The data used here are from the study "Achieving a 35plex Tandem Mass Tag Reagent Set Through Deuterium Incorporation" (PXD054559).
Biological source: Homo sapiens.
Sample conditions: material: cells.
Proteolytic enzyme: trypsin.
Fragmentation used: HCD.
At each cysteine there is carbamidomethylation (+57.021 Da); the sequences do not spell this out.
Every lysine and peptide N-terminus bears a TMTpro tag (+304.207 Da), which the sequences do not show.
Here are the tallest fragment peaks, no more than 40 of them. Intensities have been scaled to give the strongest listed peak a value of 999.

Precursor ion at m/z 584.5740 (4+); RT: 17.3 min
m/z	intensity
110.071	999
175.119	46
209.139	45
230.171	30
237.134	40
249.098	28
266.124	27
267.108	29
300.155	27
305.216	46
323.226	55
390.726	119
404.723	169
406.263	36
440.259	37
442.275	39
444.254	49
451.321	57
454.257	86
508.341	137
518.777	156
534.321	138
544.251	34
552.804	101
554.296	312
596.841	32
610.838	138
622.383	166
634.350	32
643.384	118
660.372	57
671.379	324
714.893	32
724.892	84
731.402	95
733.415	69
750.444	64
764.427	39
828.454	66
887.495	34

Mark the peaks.
- y1 +K, 451.321
- y2 +G, 508.341
- y3 +N, 622.383
- y4 +Q, 750.444
- y5 +H, 887.495
- y5 2+, 444.254
- y10 2+, 714.893
- y11 2+ +V, 764.427
- b1 +T, 406.263
- b2 +Q, 534.321
- b3 +H, 671.379
- b4 2+ +H, 404.723
- b5 2+ +V, 454.257
- b6 2+ +E, 518.777
- b7 2+ +A, 554.296
- b8 2+ +L, 610.838
- b9 2+ +V, 660.372
- b10 2+ +E, 724.892
- y4-NH3, 733.415
- a3, 643.384
- internal HV-CO, 209.139
- internal HV, 237.134
- internal EH-H2O, 249.098
- internal QH, 266.124
- internal EH, 267.108
- internal VEA, 300.155
- immonium H, 110.071
- intact tag, 305.216

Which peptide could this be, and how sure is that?
TQHHVEALVEHQNGK
Conf.: almost certain, 99%

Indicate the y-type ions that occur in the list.
y1, y2, y3, y4, y5, y10 and y11.